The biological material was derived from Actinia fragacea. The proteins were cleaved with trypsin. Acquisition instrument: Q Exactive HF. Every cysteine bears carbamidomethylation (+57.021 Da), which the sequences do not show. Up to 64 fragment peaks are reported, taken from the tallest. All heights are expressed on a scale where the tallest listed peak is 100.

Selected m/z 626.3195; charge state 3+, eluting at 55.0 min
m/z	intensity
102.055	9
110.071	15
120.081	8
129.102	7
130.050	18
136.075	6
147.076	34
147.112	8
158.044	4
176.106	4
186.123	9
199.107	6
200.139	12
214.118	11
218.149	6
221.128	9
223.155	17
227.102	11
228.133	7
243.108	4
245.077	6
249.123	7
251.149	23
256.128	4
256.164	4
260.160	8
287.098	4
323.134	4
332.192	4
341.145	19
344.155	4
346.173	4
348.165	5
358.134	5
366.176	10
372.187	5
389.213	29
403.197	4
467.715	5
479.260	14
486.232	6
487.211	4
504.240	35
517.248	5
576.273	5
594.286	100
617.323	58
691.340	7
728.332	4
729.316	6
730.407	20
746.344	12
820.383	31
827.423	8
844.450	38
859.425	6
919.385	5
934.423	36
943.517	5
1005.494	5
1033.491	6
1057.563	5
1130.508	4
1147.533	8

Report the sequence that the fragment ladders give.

The precursor sits at m/z 626.3195 with charge 3+, so the neutral mass is 1875.937 Da.

With water plus a proton (19.018) as the starting point, the y ladder from the C-terminus reads:
y1 147.112: +128.094 = K
y2 218.149: +71.037 = A
y3 332.192: +114.043 = N
y4 389.213: +57.021 = G
y5 504.240: +115.027 = D
y6 617.323: +113.083 = L/I
y7 730.407: +113.084 = L/I
y8 844.450: +114.043 = N
y9 943.517: +99.067 = V
y10 1057.563: +114.046 = N
From the final y ion to the whole peptide (MH+): 819.38 = a gap that this step does not resolve

Beginning at a proton (1.007), read the b ions from the N-terminus:
b2 251.149: +250.142 = a mass that would fit H + L/I
b3 366.176: +115.027 = D
b4 479.260: +113.084 = L/I
b5 594.286: +115.026 = D
b6 691.340: +97.054 = P
b7 820.383: +129.043 = E
b8 934.423: +114.040 = N
b9 1033.491: +99.068 = V
b10 1147.533: +114.042 = N

Result: [gap 250.142]DLDPENVNLLDGNAK, incomplete where a mass is shown. L is written for L/I.

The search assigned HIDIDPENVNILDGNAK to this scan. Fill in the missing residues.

- HI: calculated 250.143, observed 250.142
Its calculated mass is 1875.933 Da, and the precursor gives 1875.937.

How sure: 0.99
Explained peaks:
102.06	E immonium
110.07	H immonium
129.10	y1-H2O
147.11	y1
186.12	internal-NV-CO
199.11	internal-PE-CO
200.14	y2-H2O
214.12	internal-NV
218.15	y2
223.16	a2
227.10	internal-PE
228.13	internal-NI
243.11	internal-GNA
251.15	b2
287.10	internal-DGN
323.13	internal-PEN-H2O
332.19	y3
341.15	internal-PEN
346.17	b6++
348.17	b3-H2O
358.13	internal-DGNA
366.18	b3
372.19	y4-NH3
389.21	y4
467.72	b8++
479.26	b4
486.23	y5-H2O
487.21	y5-NH3
504.24	y5
517.25	b9++
576.27	b5-H2O
594.29	b5
617.32	y6
691.34	b6
730.41	y7
820.38	b7
827.42	y8-NH3
844.45	y8
934.42	b8
943.52	y9
1005.49	a9
1033.49	b9
1057.56	y10
1130.51	b10-NH3
1147.53	b10